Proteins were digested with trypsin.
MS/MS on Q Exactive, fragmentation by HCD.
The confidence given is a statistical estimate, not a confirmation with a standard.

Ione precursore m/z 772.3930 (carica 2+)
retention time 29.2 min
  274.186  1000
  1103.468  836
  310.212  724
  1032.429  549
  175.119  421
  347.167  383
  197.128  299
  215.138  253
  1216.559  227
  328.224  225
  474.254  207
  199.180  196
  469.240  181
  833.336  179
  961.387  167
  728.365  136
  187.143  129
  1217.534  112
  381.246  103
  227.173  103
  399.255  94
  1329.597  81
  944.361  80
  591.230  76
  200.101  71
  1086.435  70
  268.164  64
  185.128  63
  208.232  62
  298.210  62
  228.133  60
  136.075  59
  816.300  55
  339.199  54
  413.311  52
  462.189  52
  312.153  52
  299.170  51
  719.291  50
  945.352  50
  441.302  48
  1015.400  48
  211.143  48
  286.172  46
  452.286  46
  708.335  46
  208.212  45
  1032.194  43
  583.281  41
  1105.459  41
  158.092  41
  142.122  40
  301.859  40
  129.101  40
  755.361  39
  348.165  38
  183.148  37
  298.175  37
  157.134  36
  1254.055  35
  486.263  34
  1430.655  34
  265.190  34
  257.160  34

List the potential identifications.
ITLIAAQNQEDGDR, 99%

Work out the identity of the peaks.
157.134 int. IA-CO
158.092 y(1)-NH3
175.119 y(1)
185.128 int. IA
187.143 a(2)
197.128 b(2)-H2O
199.180 int. LI-CO
200.101 int. AQ
215.138 b(2)
227.173 int. LI
298.210 int. LIA
310.212 b(3)-H2O
328.224 b(3)
347.167 y(3)
413.311 a(4)
441.302 b(4)
462.189 y(4)
591.230 y(5)
719.291 y(6)
816.300 y(7)-NH3
833.336 y(7)
944.361 y(8)-NH3
961.387 y(8)
1015.400 y(9)-NH3
1032.429 y(9)
1086.435 y(10)-NH3
1103.468 y(10)
1216.559 y(11)

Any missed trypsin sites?
No missed sites.

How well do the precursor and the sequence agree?
The expected m/z is 772.3892, making the error +5.0 ppm.

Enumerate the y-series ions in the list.
y1, y3, y4, y5, y6, y7, y8, y9, y10 and y11.

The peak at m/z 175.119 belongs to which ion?
The annotation at m/z 175.119 is y(1), which stands for the last residue (R), charge 1+.